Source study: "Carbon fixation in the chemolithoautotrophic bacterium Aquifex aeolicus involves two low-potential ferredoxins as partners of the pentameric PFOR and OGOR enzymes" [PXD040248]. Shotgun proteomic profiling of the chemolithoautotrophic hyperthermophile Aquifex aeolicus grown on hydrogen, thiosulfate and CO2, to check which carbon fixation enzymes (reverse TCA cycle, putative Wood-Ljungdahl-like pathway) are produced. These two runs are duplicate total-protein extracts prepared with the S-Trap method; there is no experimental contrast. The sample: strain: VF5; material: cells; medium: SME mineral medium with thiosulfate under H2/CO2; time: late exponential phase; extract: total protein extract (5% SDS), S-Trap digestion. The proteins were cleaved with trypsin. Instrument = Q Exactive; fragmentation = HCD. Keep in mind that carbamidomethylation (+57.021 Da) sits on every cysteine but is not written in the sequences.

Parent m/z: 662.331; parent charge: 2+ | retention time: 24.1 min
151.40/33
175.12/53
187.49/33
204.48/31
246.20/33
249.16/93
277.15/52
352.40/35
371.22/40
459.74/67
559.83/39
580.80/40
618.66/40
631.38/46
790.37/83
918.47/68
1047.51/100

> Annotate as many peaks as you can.
175.12 -> y1 +R; 790.37 -> y6; 918.47 -> y7 +K; 459.74 -> y7^2; 1047.51 -> y8 +E; 580.80 -> y9^2 +L; 277.15 -> b2 +YL; 249.16 -> a2

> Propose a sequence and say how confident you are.
YLEKEETQQR (99%)

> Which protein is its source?
Uncharacterized protein aq_250 (aq_250, O66611), residues 24 to 33.

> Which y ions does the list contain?
y1, y6, y7, y8 and y9.

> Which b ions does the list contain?
b2.